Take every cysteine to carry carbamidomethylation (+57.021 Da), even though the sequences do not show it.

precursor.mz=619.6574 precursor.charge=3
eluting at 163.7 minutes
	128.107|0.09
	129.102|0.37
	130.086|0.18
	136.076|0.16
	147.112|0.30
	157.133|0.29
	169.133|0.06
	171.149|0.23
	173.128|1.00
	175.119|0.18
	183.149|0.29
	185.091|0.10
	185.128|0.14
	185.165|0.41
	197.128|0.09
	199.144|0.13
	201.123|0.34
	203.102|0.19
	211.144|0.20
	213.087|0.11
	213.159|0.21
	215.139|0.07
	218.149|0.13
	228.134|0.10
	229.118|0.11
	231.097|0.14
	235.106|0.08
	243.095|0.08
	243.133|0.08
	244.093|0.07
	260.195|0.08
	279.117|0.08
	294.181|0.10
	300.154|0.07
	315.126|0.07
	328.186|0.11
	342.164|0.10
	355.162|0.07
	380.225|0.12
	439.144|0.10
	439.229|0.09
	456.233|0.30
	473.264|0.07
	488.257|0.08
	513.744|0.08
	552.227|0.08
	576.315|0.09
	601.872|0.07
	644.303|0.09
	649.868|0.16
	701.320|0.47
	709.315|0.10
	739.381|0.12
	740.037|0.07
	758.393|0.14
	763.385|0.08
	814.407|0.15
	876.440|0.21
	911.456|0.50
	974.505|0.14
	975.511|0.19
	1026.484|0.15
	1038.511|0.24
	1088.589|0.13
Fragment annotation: 173.128 is a2 | 129.102 is y1-H2O | 201.123 is b2 | 147.112 is y1 | 876.440 is y7 | 975.511 is y8 | 130.086 is y1-NH3 | 649.868 is y11++ | 136.076 is imm(Y) | 218.149 is y2 | 1088.589 is y9 | 739.381 is y6 | 576.315 is y5 | 488.257 is y8++
Candidates, best first:
- SIQDDPLLVHYMQVAK (99%)
Chemical formula: C83H133N21O25S; Calculated mass: 1855.9502 Da; Error: +0.1 ppm; Protein match: Nebulin isoform X1 (neb, A0AC58GGB3); Residues whose order the peaks leave open: S1-I2, Q3-D5, P6-L7, M12-V14

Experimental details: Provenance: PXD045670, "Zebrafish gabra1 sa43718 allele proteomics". Sample organism: Danio rerio. The sample: material: whole brain homogenate. Enzymatic digestion was performed using trypsin. Source instrument: Q Exactive.